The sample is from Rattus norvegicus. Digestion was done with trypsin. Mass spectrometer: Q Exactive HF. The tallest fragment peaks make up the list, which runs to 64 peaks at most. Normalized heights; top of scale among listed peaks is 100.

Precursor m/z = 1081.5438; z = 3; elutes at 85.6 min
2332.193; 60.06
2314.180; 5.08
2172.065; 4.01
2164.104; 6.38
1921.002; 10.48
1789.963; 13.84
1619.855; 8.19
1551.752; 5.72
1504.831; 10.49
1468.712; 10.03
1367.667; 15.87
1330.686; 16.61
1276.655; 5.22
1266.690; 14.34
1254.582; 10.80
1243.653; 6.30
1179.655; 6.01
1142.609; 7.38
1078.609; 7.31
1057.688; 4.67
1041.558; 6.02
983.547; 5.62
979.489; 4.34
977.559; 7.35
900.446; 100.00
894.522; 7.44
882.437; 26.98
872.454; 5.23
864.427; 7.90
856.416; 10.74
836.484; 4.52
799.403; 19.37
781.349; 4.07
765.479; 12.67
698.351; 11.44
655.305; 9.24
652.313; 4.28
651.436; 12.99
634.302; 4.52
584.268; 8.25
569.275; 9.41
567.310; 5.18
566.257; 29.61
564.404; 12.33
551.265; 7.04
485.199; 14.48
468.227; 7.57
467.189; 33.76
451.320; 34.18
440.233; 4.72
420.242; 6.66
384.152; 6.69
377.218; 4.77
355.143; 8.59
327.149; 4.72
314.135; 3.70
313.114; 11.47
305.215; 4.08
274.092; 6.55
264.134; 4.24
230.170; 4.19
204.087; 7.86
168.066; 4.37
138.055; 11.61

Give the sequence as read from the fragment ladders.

Neutral precursor mass: 3241.610 Da, from m/z 1081.5438 at charge 3+.

With water plus a proton (19.018) as the starting point, the y ladder from the C-terminus reads:
y1 451.320: +432.302 = K(+304.21)
y2 564.404: +113.084 = L/I
y3 651.436: +87.032 = S
y4 765.479: +114.043 = N
y5 894.522: +129.043 = E
y6 1041.558: +147.036 = M(+15.99)
y7 1142.609: +101.051 = T
y8 1243.653: +101.044 = T
y9 1330.686: +87.033 = S
The whole peptide (MH+) lies 1911.93 above the last y ion, matching residues left unassigned

b series, read from the N-terminus, starting from a proton (1.007):
b1 420.242: +419.235 = D with the terminal +304.21
b2 567.310: +147.068 = F
b3 698.351: +131.041 = M
b4 799.403: +101.052 = T
b5 900.446: +101.043 = T
b? 1254.582: +354.136 = residues left unassigned
b? 1367.667: +113.085 = L/I
b? 1468.712: +101.045 = T

Between the cleavages of b 1468.712 and y 1330.686, by the precursor mass: 444.23 = residues left unassigned

Sequence with mass gaps: [TMTpro]-DFMTT[354.136 Da]LT[444.23 Da]STTM[Oxidation]ENSLK[TMTpro]. Read L as L or I.

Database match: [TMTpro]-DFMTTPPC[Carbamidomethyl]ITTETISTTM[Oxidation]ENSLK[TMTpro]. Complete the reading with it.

354.136 = PPC[Carbamidomethyl] (calculated 354.136)
444.23 = TETI (calculated 444.222)
The whole peptide comes to 3241.605 Da, against 3241.610 measured.

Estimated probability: 0.99
Fragment annotation:
305.215	cleaved tag
355.143	internal PPC[Carbamidomethyl]
420.242	b1
451.320	y1
468.227	internal PPC[Carbamidomethyl]I
564.404	y2
567.310	b2
569.275	internal PPC[Carbamidomethyl]IT
651.436	y3
698.351	b3
765.479	y4
799.403	b4
872.454	a5
882.437	b5-H2O
894.522	y5
900.446	b5
977.559	y6-CH4SO
979.489	b6-H2O
1041.558	y6
1078.609	y7-CH4SO
1142.609	y7
1179.655	y8-CH4SO
1243.653	y8
1254.582	b8
1266.690	y9-CH4SO
1330.686	y9
1367.667	b9
1468.712	b10
1551.752	b11-H2O